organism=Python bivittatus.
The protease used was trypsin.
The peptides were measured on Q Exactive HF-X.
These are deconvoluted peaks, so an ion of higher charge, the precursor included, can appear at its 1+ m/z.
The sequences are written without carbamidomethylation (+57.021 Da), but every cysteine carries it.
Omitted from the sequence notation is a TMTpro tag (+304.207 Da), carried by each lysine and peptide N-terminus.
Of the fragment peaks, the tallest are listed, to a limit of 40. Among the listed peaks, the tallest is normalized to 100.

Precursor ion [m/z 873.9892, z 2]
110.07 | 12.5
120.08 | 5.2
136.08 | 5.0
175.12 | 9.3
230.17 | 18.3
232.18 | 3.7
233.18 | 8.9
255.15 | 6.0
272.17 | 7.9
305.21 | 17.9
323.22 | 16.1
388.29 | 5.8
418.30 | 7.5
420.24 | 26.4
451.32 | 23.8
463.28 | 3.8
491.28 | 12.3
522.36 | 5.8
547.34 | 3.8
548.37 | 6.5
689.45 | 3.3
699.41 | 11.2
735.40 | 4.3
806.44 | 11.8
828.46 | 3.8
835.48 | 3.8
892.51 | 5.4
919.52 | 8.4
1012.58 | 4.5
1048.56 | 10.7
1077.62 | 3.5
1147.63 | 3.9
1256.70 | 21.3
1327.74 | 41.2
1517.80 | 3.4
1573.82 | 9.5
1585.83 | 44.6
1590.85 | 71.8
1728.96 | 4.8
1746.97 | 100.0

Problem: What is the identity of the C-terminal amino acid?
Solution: R (arginine).

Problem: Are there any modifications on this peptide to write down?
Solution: The answer is no.

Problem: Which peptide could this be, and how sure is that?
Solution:
  DAPFALEVQTVPR, probability 0.99

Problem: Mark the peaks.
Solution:
- imm F, 120.08
- y1, 175.12
- y2-NH3, 255.15
- y2, 272.17
- whole tag, 305.21
- b1, 420.24
- a2, 463.28
- b2, 491.28
- y6, 699.41
- b4, 735.40
- b5, 806.44
- y7, 828.46
- b6, 919.52
- y9, 1012.58
- b7, 1048.56
- b8, 1147.63
- y11, 1256.70
- y12, 1327.74
- precursor, 1746.97

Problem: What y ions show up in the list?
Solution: y1, y2, y6, y7, y9, y11 and y12.

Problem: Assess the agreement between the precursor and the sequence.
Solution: m/z calculated: 873.9891. Resulting error: +0.1 ppm.

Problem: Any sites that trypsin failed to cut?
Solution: None.